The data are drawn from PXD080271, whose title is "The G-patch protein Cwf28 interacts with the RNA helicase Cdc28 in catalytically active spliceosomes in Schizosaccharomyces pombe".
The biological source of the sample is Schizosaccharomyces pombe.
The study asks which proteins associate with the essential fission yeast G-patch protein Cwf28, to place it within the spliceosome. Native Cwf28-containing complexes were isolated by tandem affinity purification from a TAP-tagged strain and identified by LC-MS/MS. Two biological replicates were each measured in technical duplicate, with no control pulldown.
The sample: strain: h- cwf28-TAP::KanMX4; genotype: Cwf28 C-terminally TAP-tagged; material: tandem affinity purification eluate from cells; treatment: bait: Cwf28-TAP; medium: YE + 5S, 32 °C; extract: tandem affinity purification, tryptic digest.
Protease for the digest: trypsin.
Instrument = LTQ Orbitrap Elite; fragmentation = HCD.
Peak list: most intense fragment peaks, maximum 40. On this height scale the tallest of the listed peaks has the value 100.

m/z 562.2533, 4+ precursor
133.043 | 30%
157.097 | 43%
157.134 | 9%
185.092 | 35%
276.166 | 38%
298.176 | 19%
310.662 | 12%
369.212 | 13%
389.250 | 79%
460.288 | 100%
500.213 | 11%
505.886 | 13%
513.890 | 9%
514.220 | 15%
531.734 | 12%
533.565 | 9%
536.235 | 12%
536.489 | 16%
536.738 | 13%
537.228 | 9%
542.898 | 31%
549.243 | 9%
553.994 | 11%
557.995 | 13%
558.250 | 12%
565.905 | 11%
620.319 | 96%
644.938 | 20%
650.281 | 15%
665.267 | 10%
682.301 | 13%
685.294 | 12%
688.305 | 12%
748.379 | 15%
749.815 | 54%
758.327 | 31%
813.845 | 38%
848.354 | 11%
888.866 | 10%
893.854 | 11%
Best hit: SPIATTC[Carbamidomethyl]GHHFC[Carbamidomethyl]EQC[Carbamidomethyl]AITR (prob. 99%)
Mods: carbamidomethylation on C7, carbamidomethylation on C12 and carbamidomethylation on C15
Elemental formula: C92H144N30O30S3
Bonds covered: 12 of 18
Taxon: Schizosaccharomyces pombe
Order not shown by the fragments: S1-P2, T6-C7, G8-H10, F11-C12, T18-R19
Fragment ions:
y4: 460.288
y5: 620.319
y3: 389.250
b13++: 749.815
a2: 157.097
y2: 276.166
b14++: 813.845
b2: 185.092
y12++: 758.327
b14+++: 542.898
imm C(cam): 133.043
b3: 298.176
y16+++: 650.281
y6: 748.379
b4: 369.212
precursor-NH3++++: 557.995
y12+++: 505.886
precursor-NH3++++ isotope: 558.250
b10++: 531.734
y5++: 310.662
b12++: 685.294
b15++: 893.854
b13+++: 500.213
y14++: 888.866